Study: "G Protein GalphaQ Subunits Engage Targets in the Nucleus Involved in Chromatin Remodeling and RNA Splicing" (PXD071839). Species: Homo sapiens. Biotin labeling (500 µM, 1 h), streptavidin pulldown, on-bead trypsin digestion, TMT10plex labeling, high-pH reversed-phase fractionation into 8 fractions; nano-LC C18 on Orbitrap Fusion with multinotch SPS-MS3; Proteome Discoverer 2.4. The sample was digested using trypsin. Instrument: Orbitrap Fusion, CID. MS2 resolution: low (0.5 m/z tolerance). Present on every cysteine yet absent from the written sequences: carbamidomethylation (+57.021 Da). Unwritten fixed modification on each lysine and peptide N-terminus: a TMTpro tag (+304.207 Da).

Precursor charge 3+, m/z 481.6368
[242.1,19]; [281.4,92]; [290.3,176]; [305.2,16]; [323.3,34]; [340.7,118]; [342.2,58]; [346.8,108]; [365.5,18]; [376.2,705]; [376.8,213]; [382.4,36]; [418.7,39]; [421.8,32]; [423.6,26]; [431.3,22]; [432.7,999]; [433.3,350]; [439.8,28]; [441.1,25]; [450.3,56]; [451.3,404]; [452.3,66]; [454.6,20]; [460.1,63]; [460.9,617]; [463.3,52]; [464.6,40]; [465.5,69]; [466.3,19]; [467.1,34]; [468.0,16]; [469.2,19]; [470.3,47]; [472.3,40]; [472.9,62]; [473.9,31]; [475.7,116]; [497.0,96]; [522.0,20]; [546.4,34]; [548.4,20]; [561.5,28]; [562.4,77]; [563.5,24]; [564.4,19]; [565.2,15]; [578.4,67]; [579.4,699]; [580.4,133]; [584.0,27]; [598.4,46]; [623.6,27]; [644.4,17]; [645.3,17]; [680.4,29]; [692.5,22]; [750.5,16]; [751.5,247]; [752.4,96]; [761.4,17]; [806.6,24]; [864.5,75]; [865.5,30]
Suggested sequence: FQGLIEK
Assignment confidence: 90%
Alternatives: FLEGLQK - 5%
More than one peptide fits the precursor and some of the fragments.
Modified residues: only the fixed ones
Chemical formula: C55[13C]14H113N11[15N]4O17
Theoretical neutral mass: 1441.8790 Da
Intensity explained: 38%
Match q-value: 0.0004
Protein's organism: Homo sapiens
Observed mass: 1441.889 Da
Order taken from the database: F1-G3, I5-E6
Explained peaks for the leading candidate:
* 451.3 = y1
* 806.6 = y4
* 750.5 = b4
* 376.2 = b4++
* 433.3 = y1-H2O
* 432.7 = y5++ or b5++
* 475.7 = p-H2O+++